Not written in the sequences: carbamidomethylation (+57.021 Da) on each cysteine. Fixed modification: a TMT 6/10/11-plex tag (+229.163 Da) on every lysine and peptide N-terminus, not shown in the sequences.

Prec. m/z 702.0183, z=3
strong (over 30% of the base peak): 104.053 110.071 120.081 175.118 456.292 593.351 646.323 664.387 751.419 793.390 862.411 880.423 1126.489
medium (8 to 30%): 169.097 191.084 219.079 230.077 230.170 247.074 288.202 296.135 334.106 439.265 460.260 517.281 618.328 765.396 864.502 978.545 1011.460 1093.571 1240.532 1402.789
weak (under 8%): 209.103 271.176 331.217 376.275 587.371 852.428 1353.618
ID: TEGEFSMDNLSAHPAIR, very high
PTMs: only the fixed ones; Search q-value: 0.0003; Taxon: Nematostella vectensis; Neutral mass: 2103.033 Da; Order not shown by the fragments: P14-A15
Matched peaks: imm M (104.053), imm H (110.071), imm F (120.081), PA internal (169.097), y1 (175.118), SM-CO internal (191.084), AH internal (209.103), SM internal (219.079), DN internal (230.077), cleaved tag (230.170), MD internal (247.074), y2-NH3 (271.176), y2 (288.202), SAH internal (296.135), b1 (331.217), SMD internal (334.106), y4-NH3 (439.265), y4 (456.292), b2 (460.260), b3 (517.281), y5 (593.351), a4 (618.328), b4 (646.323), y6 (664.387), y7 (751.419), a5 (765.396), b5 (793.390), a6 (852.428), b6-H2O (862.411), y8 (864.502), b6 (880.423), y9 (978.545), b7 (1011.460), y10 (1093.571), b8 (1126.489), b9 (1240.532), b10 (1353.618)

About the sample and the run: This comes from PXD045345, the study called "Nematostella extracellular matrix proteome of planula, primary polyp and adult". Taxon: Nematostella vectensis. Sample details: material: decellularized mesoglea (extracellular matrix). The digesting enzyme was trypsin. The data come from Q Exactive.